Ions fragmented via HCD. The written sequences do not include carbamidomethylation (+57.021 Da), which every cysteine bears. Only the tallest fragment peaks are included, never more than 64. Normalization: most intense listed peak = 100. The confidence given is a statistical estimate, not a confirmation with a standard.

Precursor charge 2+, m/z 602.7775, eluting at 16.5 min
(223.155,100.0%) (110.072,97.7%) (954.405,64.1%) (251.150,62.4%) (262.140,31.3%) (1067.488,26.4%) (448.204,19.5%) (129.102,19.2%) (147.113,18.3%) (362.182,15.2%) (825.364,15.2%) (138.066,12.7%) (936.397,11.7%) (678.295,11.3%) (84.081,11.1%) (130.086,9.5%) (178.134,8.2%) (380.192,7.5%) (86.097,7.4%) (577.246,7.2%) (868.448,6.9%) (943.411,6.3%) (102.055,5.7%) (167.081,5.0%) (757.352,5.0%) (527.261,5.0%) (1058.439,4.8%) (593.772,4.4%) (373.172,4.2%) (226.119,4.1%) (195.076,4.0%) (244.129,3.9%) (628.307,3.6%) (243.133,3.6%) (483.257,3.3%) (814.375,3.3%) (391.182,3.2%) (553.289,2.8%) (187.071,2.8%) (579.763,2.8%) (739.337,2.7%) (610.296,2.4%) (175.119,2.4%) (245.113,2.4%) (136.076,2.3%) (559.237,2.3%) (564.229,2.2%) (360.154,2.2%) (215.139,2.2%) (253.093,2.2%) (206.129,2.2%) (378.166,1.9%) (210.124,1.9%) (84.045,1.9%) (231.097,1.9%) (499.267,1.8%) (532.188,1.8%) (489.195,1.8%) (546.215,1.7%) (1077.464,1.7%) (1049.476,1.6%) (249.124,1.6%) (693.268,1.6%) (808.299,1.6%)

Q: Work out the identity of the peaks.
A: 147.11 = y1 +K, 262.14 = y2 +D, 391.18 = y3 +E, 448.20 = y4 +G, 577.25 = y5 +E, 678.30 = y6 +T, 825.36 = y7 +F, 954.41 = y8 +E, 1067.49 = y9 +I, 251.15 = b2 +HI, 380.19 = b3 +E, 527.26 = b4 +F, 628.31 = b5 +T, 757.35 = b6 +E, 814.38 = b7 +G, 943.41 = b8 +E, 1058.44 = b9 +D, 129.10 = y1-H2O, 130.09 = y1-NH3, 244.13 = y2-H2O, 245.11 = y2-NH3, 373.17 = y3-H2O, 559.24 = y5-H2O, 936.40 = y8-H2O, 1049.48 = y9-H2O, 362.18 = b3-H2O, 610.30 = b5-H2O, 739.34 = b6-H2O, 223.16 = a2, 499.27 = a4, 593.77 = parent-H2O++, 187.07 = int(EG), 215.14 = int(IE-CO), 231.10 = int(TE), 243.13 = int(IE), 249.12 = int(FT), 360.15 = int(EFT-H2O), 378.17 = int(EFT), 84.05 = imm(E-H2O), 84.08 = imm(K-NH3), 86.10 = imm(L/I), 102.06 = imm(E), 110.07 = imm(H)

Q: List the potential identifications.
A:
1. HIEFTEGEDK - high

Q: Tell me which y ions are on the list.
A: y1, y2, y3, y4, y5, y6, y7, y8 and y9.